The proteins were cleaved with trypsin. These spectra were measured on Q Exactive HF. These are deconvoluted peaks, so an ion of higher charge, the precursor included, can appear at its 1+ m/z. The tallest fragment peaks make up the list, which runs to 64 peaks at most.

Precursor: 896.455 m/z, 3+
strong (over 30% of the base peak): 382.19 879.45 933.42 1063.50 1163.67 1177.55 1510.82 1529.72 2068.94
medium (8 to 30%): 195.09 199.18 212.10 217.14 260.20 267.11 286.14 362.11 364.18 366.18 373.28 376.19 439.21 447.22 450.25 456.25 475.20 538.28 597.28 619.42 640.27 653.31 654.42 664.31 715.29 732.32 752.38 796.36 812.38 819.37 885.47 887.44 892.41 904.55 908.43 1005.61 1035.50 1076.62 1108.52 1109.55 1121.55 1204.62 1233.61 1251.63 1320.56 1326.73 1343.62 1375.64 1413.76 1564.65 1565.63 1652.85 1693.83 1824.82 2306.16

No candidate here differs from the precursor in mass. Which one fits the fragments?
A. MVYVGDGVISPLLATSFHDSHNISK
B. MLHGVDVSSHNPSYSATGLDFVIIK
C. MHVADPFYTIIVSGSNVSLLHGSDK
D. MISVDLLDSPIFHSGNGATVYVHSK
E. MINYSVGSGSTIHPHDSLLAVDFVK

B, sequence MLHGVDVSSHNPSYSATGLDFVIIK. Ion matches (b and y): 1 for A, 21 for B, 1 for C, 4 for D and 2 for E.

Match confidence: secure, 99%
Peak labels: internal-HG (195.09), internal-NP (212.10), a2 (217.14), y2 (260.20), internal-GLD (286.14), b3-H2O (364.18), y3 (373.28), internal-LDF (376.19), b3 (382.19), b4 (439.21), b5 (538.28), y5 (619.42), b6 (653.31), b7 (752.38), b17²⁺ (892.41), y8 (904.55), b9-H2O (908.43), y9 (1005.61), a10 (1035.50), b10 (1063.50), y10 (1076.62), b21²⁺ (1108.52), y11 (1163.67), b11 (1177.55), y12 (1326.73), b13-H2O (1343.62), y13 (1413.76), y14 (1510.82), b20 (2068.94), y22 (2306.16)